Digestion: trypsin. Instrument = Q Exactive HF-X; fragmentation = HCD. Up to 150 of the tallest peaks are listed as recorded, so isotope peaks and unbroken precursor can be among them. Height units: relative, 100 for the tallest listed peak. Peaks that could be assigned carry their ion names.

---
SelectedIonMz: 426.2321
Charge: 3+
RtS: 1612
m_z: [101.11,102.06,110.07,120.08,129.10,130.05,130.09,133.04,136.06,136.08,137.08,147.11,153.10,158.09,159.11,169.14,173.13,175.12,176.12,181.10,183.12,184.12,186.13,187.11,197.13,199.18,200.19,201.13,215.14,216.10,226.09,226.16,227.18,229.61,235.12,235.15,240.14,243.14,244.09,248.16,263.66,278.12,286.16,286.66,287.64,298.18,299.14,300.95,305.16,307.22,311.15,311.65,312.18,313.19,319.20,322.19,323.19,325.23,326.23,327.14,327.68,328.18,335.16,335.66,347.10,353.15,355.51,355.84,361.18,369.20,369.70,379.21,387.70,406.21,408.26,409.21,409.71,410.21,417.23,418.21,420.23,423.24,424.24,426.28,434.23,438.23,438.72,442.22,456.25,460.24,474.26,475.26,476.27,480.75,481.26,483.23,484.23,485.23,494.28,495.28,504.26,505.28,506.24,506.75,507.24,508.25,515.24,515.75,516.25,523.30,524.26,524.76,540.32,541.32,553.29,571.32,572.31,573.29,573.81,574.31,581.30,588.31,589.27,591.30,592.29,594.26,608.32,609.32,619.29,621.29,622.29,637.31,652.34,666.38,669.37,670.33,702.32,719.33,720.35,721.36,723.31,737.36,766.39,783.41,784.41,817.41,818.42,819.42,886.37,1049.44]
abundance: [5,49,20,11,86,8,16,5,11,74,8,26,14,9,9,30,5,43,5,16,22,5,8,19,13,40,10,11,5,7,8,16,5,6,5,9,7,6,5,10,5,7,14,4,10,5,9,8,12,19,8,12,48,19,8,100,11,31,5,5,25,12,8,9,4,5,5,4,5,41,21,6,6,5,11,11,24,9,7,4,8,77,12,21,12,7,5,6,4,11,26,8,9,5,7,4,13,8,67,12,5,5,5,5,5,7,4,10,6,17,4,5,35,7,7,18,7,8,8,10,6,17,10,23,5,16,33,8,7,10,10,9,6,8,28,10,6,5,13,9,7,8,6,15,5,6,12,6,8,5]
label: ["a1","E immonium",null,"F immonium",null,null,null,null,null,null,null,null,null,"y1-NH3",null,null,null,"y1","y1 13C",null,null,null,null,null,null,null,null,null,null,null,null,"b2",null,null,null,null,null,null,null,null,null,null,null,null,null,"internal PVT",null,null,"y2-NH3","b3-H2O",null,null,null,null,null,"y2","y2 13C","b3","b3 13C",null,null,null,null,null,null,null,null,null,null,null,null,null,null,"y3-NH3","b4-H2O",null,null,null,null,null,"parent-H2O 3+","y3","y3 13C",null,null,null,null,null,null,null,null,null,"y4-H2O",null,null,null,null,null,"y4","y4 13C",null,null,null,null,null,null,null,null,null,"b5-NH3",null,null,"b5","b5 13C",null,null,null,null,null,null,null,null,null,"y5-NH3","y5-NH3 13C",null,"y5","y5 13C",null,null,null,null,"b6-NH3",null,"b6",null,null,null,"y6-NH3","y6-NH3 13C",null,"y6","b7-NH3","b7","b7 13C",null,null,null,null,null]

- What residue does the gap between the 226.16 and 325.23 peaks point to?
  gap=99.07; residue=valine (V); residue mass=99.07

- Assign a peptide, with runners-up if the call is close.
  KPVTNENATFR 99%

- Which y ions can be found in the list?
  y1, y2, y3, y4, y5 and y6.

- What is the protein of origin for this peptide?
  MBL fold metallo-hydrolase (CKN69_08105, A0A5F0MUK7, Carnobacterium divergens), residues 50 to 60.